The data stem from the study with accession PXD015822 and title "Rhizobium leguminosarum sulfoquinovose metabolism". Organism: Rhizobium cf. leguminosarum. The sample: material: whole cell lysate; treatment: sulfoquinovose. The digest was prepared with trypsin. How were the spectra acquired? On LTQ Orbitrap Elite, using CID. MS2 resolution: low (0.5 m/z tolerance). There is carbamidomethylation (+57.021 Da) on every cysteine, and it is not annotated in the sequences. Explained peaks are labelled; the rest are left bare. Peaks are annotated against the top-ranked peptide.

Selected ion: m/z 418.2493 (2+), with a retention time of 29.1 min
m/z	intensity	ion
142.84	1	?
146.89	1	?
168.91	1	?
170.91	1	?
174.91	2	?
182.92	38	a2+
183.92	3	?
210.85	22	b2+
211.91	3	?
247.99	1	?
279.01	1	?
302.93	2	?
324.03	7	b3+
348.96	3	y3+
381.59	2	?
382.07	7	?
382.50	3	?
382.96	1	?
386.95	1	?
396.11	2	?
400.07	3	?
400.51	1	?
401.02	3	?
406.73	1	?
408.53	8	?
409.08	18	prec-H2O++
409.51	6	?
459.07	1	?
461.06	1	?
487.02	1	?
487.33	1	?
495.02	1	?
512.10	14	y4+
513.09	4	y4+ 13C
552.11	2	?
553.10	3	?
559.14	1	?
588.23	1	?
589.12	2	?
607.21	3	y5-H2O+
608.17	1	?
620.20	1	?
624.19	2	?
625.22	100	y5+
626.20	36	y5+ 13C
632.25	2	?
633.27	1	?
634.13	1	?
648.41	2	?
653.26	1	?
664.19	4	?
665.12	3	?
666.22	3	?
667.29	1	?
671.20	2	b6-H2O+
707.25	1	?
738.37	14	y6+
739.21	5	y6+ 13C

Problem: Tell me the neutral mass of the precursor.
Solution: 834.484 Da, obtained as 2 × (m/z − 1.00728).

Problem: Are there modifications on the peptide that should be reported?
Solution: No.

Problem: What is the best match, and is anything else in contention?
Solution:
- PILYTTK (prob. 99%)

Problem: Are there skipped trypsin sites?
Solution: No site was missed.

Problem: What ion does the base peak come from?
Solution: The ion observed at m/z 625.22 is y5+. It represents the last 5 residues (LYTTK), charge 1+.

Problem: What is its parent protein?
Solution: Organic hydroperoxide resistance protein (A4U53_33150, A0A179BCA4, Rhizobium leguminosarum), residues 2 to 8 (other genes whose proteins hold it: 8).

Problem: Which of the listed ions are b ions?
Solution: b2 and b3.